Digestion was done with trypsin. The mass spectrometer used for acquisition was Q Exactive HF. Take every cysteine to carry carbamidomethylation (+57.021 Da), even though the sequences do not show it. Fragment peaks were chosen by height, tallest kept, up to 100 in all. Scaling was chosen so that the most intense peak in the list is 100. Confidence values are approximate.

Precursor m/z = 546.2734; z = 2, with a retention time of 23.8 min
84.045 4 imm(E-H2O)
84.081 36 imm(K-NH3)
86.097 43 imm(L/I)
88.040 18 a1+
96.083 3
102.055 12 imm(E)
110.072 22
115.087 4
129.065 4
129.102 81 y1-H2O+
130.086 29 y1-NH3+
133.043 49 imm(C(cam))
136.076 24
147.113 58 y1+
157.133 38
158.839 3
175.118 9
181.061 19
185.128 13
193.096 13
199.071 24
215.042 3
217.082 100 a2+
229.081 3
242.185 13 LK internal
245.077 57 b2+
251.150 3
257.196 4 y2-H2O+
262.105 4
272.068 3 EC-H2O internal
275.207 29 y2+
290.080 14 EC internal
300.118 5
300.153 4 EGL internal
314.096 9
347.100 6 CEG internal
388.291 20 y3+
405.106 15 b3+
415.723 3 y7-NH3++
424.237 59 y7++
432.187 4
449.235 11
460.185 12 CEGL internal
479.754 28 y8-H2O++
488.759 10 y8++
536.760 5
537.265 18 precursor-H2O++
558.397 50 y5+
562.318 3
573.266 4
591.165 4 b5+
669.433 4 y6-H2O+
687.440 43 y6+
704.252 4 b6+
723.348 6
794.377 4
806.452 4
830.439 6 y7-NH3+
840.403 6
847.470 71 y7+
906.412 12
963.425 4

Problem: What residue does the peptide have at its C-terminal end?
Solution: Lysine, K.

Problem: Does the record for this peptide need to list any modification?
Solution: None.

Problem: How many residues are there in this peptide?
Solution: A total of 9 residues.

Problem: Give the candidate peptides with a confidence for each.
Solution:
1. DECEGLLKK (confidence 99%)

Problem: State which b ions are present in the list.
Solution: b2, b3, b5 and b6.

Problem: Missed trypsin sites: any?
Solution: 1 (after K8).

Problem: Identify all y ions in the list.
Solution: y1, y2, y3, y5, y6, y7 and y8.